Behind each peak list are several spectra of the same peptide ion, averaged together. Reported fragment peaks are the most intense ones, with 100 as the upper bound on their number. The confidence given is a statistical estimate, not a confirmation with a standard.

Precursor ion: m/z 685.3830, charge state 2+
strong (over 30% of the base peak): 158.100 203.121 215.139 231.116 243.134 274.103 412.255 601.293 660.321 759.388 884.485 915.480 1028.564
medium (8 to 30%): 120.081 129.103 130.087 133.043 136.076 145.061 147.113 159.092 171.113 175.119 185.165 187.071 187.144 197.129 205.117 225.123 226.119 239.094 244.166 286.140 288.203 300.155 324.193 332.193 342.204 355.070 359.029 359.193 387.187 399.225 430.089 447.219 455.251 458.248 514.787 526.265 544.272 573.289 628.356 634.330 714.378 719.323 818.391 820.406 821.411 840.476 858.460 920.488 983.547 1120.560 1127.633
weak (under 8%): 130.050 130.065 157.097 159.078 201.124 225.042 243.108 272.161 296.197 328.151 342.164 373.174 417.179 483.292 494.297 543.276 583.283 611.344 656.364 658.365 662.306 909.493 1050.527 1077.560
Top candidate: ELVLGVVSHNFR
Conf.: secure
Modifications: none
Chemical formula: C62H100N18O17
Calculated monoisotopic mass: 1368.7514 Da
Explained intensity: 33%
Cleavages seen: 8 of 11
From protein: Chaperone protein ClpB (clpB, P63284)
Location: 739-750
Peak assignments:
915.480: y8
243.134: b2
215.139: a2
1028.564: y9
759.388: y6
660.321: y5
342.204: b3
175.119: y1
858.460: y7
120.081: imm(F)
1127.633: y10
324.193: b3-H2O
225.123: b2-H2O
458.248: y8^2
573.289: y4
514.787: y9^2
494.297: b5-H2O

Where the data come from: The sample derives from Escherichia coli. The technique used to fragment the peptides was HCD.